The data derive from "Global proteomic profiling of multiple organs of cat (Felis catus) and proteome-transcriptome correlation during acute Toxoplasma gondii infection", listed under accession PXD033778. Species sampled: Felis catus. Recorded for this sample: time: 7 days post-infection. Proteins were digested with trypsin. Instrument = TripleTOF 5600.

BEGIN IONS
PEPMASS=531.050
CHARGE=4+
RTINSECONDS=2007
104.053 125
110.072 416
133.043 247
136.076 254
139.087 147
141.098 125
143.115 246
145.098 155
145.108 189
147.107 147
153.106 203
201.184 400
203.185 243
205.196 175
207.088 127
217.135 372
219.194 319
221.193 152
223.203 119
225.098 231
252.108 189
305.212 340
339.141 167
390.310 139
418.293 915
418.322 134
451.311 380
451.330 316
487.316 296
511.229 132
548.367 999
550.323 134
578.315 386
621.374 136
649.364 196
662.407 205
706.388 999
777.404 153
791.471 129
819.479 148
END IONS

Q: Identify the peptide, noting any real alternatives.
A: {"[+304.2054]-LC[+57.0215]AGIMITASHNPK[+304.2054]": "secure"}

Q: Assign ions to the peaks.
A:
m/z 104.053: immonium M
m/z 110.072: immonium H
m/z 133.043: immonium C(cam)
m/z 207.088: int SH-H2O
m/z 225.098: int SH
m/z 252.108: int HN
m/z 305.212: tag ion
m/z 339.141: int SHN
m/z 390.310: a1
m/z 418.293: b1
m/z 451.311: y1
m/z 548.367: y2
m/z 550.323: a2
m/z 578.315: b2
m/z 621.374: a3
m/z 649.364: b3
m/z 662.407: y3
m/z 706.388: b4
m/z 791.471: a5
m/z 819.479: b5